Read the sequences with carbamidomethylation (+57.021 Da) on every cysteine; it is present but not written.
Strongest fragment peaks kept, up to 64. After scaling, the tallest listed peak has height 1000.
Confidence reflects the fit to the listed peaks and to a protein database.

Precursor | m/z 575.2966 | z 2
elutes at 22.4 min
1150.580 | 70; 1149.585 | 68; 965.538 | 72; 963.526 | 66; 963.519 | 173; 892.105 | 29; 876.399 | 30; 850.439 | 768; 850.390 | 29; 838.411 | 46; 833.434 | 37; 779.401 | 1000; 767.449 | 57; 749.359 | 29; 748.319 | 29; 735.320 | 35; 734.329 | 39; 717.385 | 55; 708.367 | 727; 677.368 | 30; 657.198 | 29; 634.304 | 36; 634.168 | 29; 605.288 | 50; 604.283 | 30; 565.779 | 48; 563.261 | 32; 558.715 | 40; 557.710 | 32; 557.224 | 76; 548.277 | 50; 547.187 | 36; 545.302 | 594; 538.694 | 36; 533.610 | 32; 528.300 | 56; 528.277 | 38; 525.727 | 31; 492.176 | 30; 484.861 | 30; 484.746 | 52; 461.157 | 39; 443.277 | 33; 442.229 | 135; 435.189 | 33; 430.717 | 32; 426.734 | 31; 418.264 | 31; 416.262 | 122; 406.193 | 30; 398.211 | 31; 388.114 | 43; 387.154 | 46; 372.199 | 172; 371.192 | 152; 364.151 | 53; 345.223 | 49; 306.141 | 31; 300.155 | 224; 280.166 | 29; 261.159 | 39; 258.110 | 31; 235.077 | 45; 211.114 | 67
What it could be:
1) ADIAAYEAAVR (99%)
Mods: none | Elemental formula: C50H80N14O17 | Mass error: -3.4 ppm | Intensity explained: 67% | Backbone bonds with an ion: 8 of 10 | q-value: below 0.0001 | Protein match: Tetratricopeptide TPR_2 repeat protein (Amuc_0544, B2UP12) | Residues: 1061-1071 | Protein's organism: Akkermansia muciniphila | Precursor neutral mass: 1148.579 Da
Fragment annotation: {"y3 +AVR": 345.223, "y4 +A": 416.262, "y5 +E": 545.302, "y6 +Y": 708.367, "y7 +A": 779.401, "y8 +A": 850.439, "y9 +I": 963.526, "b3 +ADI": 300.155, "b4 +A": 371.192, "b5 +A": 442.229, "b6 +Y": 605.288, "b7 +E": 734.329, "b9 +AA": 876.399, "y5-NH3": 528.277, "p": 1149.585, "internal-AYE": 364.151, "internal-AAYE": 435.189, "p isotope": 1150.580}

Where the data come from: The analysed material came from Akkermansia muciniphila ATCC BAA-835. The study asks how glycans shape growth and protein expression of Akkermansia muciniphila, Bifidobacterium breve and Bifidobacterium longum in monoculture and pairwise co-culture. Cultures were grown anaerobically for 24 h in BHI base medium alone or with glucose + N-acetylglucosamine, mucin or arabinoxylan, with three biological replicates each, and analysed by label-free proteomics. The sample: strain: ATCC BAA-835; treatment: monoculture; medium: BHI base medium; material: cell pellet; time: 24 h. The peptides result from digestion with trypsin. MS used: timsTOF Pro.